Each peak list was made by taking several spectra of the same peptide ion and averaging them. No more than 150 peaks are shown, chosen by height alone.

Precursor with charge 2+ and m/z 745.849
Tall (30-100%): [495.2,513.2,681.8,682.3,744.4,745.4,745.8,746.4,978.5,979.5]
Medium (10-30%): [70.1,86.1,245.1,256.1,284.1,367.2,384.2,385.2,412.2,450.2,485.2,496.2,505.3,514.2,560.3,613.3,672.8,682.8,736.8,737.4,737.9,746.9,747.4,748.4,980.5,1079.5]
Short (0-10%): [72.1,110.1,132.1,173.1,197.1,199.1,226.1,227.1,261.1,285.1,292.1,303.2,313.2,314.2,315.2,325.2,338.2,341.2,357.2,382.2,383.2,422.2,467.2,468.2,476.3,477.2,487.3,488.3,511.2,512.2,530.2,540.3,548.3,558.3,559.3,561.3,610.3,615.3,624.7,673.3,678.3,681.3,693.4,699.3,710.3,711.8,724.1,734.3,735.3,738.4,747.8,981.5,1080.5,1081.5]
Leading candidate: AGPWTPEAAVEHPE
Estimated confidence: 99%
Other candidates: -
PTMs: none
Formula: C67H95N17O22
Monoisotopic mass: 1489.6838 Da
Protein match: Betaine--homocysteine S-methyltransferase 1 (Bhmt, O09171)
Location: 41-54
Stretches of unproven order: P6-A8, A9-V10, P13-E14
Peak assignments: [(245.1, "y2 +PE"), (382.2, "y3 +H"), (511.2, "y4 +E"), (681.3, "y6 +AV"), (978.5, "y9 +PEA"), (1079.5, "y10 +T"), (540.3, "y10^2"), (682.3, "y12^2 +PW"), (710.3, "y13^2 +G"), (226.1, "b3 +AGP"), (412.2, "b4 +W"), (513.2, "b5 +T"), (734.3, "y7-18"), (495.2, "b5-18"), (384.2, "a4"), (485.2, "a5"), (610.3, "y5 or b6"), (672.8, "y12-18^2 or b13^2"), (736.8, "p-18^2"), (70.1, "imm. P"), (72.1, "imm. V"), (110.1, "imm. H"), (496.2, "b5-18 M+1"), (514.2, "b5 M+1"), (979.5, "y9 M+1"), (1080.5, "y10 M+1")]

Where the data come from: Organism: Rattus norvegicus. Fragmented using CID. Low-resolution MS/MS; allow 0.5 m/z on fragment masses.